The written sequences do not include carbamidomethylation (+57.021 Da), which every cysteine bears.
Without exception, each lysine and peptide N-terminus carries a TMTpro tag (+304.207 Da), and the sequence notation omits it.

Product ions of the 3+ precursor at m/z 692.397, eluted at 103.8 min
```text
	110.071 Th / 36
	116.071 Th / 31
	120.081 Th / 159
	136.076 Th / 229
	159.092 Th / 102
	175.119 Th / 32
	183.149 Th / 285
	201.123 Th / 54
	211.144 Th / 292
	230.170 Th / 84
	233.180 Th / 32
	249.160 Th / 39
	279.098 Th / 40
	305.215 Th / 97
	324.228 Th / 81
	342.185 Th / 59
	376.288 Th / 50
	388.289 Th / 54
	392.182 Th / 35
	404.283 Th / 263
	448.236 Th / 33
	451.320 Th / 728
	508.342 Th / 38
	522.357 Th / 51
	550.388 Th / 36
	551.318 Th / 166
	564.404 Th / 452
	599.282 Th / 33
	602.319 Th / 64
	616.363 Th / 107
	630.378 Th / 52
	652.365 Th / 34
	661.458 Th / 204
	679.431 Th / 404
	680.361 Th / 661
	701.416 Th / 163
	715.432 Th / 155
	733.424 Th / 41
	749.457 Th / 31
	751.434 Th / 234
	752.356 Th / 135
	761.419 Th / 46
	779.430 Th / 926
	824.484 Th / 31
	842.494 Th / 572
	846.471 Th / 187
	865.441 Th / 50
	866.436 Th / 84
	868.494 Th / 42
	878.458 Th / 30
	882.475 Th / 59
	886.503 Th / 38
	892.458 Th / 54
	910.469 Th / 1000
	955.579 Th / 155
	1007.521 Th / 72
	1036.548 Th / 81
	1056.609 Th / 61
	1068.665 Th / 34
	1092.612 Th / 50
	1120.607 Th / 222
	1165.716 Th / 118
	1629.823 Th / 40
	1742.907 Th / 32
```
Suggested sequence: VM[Oxidation]EVMPLIYDLK, 0.99
Monoisotopic mass: 2074.1704 Da; Backbone bonds with an ion: 11 of 11; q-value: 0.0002; Source protein: Pyruvate dehydrogenase phosphatase regulatory subunit, mitochondrial (Pdpr, A0A8I5ZQQ3); Precursor neutral mass: 2074.169 Da; Residues the ladder does not order: none
Labelled peaks: 136.076: immonium Y; 183.149: internal-PL-CO; 211.144: internal-PL; 279.098: internal-YD; 305.215: cleaved tag; 324.228: internal-PLI; 342.185: internal-MPL; 376.288: a1; 392.182: internal-IYD; 404.283: b1; 451.320: y1; 551.318: b2; 564.404: y2; 602.319: internal-PLIYD; 616.363: b3-CH4SO; 652.365: a3; 679.431: y3; 680.361: b3; 715.432: b4-CH4SO; 751.434: a4; 761.419: b4-H2O; 779.430: b4; 824.484: y4-H2O; 842.494: y4; 846.471: b5-CH4SO; 882.475: a5; 892.458: b5-H2O; 910.469: b5; 955.579: y5; 1007.521: b6; 1056.609: b7-CH4SO; 1068.665: y6; 1092.612: a7; 1120.607: b7; 1165.716: y7

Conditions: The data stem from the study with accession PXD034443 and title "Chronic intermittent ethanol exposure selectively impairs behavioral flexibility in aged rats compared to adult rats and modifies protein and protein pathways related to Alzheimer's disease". The biological source of the sample is Rattus norvegicus. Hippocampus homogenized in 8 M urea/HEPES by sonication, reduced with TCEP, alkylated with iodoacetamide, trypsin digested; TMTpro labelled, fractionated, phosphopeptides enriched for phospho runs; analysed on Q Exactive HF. Protein digestion was performed with trypsin. The instrument in this experiment was Q Exactive HF.